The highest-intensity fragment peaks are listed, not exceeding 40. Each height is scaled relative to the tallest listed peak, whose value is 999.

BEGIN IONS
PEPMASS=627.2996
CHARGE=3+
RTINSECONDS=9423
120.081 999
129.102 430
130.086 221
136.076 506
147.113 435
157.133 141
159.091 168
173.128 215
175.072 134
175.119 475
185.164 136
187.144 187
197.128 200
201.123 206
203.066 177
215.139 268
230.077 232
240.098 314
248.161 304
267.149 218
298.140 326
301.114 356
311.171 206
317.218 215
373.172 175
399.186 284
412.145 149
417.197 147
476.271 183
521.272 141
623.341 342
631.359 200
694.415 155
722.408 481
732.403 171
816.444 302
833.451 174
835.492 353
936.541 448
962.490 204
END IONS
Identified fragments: [(147.11, "y(1)"), (317.22, "y(3)"), (631.36, "y(5)"), (732.40, "y(6)"), (833.45, "y(7)"), (962.49, "y(8)"), (230.08, "b(2)"), (301.11, "b(3)"), (129.10, "y(1)-H2O"), (130.09, "y(1)-NH3"), (159.09, "immonium W")]
Top candidate: NDALEM(ox)VEETTWQGLK
Confidence: very high
Mods: oxidation on M6
Calculated mass: 1878.8669 Da
Mass error: +5.3 ppm
Protein: Very long-chain specific acyl-CoA dehydrogenase, mitochondrial (ACADVL, P49748)
Residues: 122-137
Protein's organism: Homo sapiens
Measured neutral mass: 1878.877 Da
Order not shown by the fragments: N1-D2, L4-E8, W12-Q13, G14-L15

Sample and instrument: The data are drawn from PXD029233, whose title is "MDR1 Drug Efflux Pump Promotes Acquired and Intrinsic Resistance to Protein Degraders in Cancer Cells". Species sampled: Homo sapiens. Recorded for this sample: strain: SUM159; material: cancer cells; resistance: MZ1-resistant; extract: total proteome. The peptides come from proteins digested with trypsin. Fragment ions were generated by HCD.